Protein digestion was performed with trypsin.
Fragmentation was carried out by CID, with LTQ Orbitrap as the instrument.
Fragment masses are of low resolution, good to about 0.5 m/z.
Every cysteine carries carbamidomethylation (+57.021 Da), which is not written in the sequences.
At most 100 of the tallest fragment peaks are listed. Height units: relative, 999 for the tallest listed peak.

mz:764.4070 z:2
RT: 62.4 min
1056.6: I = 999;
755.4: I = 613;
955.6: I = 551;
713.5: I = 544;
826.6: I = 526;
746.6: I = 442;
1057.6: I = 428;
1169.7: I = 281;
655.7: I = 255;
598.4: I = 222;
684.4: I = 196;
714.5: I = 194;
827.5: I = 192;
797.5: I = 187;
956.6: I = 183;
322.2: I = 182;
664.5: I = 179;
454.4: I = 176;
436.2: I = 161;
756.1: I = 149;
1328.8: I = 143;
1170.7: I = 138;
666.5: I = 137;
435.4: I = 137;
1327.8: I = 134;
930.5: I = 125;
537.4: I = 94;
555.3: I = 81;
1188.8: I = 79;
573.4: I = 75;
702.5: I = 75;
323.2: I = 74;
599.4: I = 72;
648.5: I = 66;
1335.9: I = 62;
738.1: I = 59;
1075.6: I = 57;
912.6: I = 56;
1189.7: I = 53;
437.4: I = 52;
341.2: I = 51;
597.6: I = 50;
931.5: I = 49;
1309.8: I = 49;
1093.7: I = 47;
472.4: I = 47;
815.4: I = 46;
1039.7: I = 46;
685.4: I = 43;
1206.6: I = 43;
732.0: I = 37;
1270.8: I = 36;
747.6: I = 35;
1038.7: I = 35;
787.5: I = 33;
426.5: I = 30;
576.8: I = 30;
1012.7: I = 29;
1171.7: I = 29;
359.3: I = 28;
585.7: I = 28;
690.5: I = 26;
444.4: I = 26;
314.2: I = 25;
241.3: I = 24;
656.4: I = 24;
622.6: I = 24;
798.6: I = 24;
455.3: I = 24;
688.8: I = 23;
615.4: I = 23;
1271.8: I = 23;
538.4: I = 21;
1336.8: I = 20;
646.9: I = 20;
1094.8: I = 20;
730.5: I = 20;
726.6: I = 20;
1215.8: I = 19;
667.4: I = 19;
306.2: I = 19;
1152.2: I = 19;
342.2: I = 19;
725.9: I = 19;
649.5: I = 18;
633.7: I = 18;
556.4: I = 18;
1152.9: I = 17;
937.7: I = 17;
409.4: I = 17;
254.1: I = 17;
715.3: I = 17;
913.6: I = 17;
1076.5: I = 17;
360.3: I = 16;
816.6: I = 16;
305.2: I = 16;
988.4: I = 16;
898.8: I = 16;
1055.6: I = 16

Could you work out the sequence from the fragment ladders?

Precursor m/z = 764.4070, charge = 2+, neutral mass = 1526.799 Da.

y series, reading in from the C-terminus, initial value water plus a proton (19.018):
y2 322.2: +303.2 = perhaps F + R, or M(+15.99) + R (order unknown)
y3 435.4: +113.2 = L/I
y4 598.4: +163.0 = Y
y5 713.5: +115.1 = D
y6 826.6: +113.1 = L/I
y7 955.6: +129.0 = E
y8 1056.6: +101.0 = T
y9 1169.7: +113.1 = L/I
y10 1270.8: +101.1 = T
y11 1327.8: +57.0 = G
MH+ minus the last y ion: 200.0 = perhaps A + E, or L/I + S, or T + V (order unknown)

b ions in order from the N-terminus, measured from a proton (1.007):
b? 359.3: +358.3 = a gap that this step does not resolve
b? 472.4: +113.1 = L/I
b? 573.4: +101.0 = T
b? 702.5: +129.1 = E
b? 930.5: +228.0 = perhaps D + L/I, or E + V, or M + P, or N + N (order unknown)
b? 1093.7: +163.2 = Y
b? 1206.6: +112.9 = L/I
Difference between MH+ less water and the last b ion: 303.2 = perhaps F + R, or M(+15.99) + R (order unknown)

What the steps support is <200.0>GTLTELDYL<303.2>; they leave the rest open. I and L are not distinguished.

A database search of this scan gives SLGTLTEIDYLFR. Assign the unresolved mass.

SL accounts for the 200.0 gap (calc. 200.116).
FR accounts for the 303.2 gap (calc. 303.170).
Its calculated mass is 1526.798 Da, and the precursor gives 1526.799.

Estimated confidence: very strong, 99%
Annotated peaks: 322.2: y2+, 435.4: y3+, 598.4: y4+, 713.5: y5+, 826.6: y6+, 955.6: y7+, 1056.6: y8+, 1169.7: y9+, 1270.8: y10+, 1327.8: y11+, 664.5: y11++, 359.3: b4+, 472.4: b5+, 573.4: b6+, 702.5: b7+, 930.5: b9+, 1093.7: b10+, 1206.6: b11+, 1038.7: y8-H2O+, 1039.7: y8-NH3+, 1309.8: y11-H2O+, 655.7: y11-H2O++, 341.2: b4-H2O+, 454.4: b5-H2O+, 555.3: b6-H2O+, 684.4: b7-H2O+, 797.5: b8-H2O+, 912.6: b9-H2O+, 1075.6: b10-H2O+, 1188.8: b11-H2O+, 1335.9: b12-H2O+, 444.4: a5+, 787.5: a8+, 755.4: precursor-H2O++, 556.4: b6-H2O+ isotope, 599.4: y4+ isotope, 685.4: b7-H2O+ isotope, 714.5: y5+ isotope, 798.6: b8-H2O+ isotope, 827.5: y6+ isotope, 913.6: b9-H2O+ isotope, 931.5: b9+ isotope, 956.6: y7+ isotope, 1057.6: y8+ isotope, 1076.5: b10-H2O+ isotope, 1094.8: b10+ isotope, 1170.7: y9+ isotope, 1189.7: b11-H2O+ isotope, 1271.8: y10+ isotope, 1336.8: b12-H2O+ isotope